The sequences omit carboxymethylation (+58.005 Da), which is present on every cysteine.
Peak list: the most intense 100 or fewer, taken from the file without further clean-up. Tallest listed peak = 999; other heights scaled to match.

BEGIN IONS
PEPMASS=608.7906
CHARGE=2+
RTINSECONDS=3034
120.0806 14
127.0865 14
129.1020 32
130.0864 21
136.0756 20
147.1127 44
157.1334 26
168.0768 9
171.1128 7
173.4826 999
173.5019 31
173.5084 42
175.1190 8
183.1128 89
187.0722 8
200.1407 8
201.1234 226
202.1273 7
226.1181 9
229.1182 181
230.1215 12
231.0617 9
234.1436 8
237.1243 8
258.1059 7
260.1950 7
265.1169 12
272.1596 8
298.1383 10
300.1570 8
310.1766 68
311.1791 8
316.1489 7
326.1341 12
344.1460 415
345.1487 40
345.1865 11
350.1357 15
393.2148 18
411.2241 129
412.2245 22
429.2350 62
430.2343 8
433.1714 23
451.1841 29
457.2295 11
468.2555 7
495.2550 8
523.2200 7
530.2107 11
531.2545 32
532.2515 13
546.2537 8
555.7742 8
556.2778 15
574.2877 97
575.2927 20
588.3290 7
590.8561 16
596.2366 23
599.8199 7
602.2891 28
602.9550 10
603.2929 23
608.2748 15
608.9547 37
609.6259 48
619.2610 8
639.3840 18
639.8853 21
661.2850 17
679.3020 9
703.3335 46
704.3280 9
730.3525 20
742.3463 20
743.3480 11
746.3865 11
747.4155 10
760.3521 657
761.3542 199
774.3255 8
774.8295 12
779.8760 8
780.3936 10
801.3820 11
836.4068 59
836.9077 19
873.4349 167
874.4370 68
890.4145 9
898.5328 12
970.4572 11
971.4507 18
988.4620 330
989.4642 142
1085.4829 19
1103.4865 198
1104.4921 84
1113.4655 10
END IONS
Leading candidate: LDDIGEYTYK
Estimated confidence: 99%
Mods: none
Molecular formula: C55H81N11O20
Error: +0.6 ppm
Intensity explained: 65%
Measured neutral mass: 1215.567 Da
Residues whose order the peaks leave open: none
Ion assignments: y1 (147.1127); y2 (310.1766); y3 (411.2241); y4 (574.2877); y5 (703.3335); y6 (760.3521); y7 (873.4349); y8 (988.4620); y9 (1103.4865); b2 (229.1182); b3 (344.1460); b4 (457.2295); y1-18 (129.1020); y1-17 (130.0864); y3-18 (393.2148); y4-18 (556.2778); y6-18 (742.3463); y8-18 (970.4572); y9-18 (1085.4829); b3-18 (326.1341); a2 (201.1234); a3 (316.1489); a4 (429.2350); int. IG (171.1128); int. GE (187.0722); int. DD (231.0617); int. YT-28 (237.1243); int. YT (265.1169); int. IGE (300.1570); int. GEY (350.1357); int. GEYT (451.1841); immonium Y (136.0756); a2 M+1 (202.1273); b2 M+1 (230.1215); y2 M+1 (311.1791); b3 M+1 (345.1487); y3 M+1 (412.2245); a4 M+1 (430.2343); y4 M+1 (575.2927); y6-18 M+1 (743.3480); y6 M+1 (761.3542); y7 M+1 (874.4370); y8 M+1 (989.4642); y9 M+1 (1104.4921)

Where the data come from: Organism(s): Sus scrofa. Sample conditions: material: vocal fold; treatment: native (not decellularized). Peptides were generated by digestion with trypsin. Acquisition was done on Orbitrap Fusion.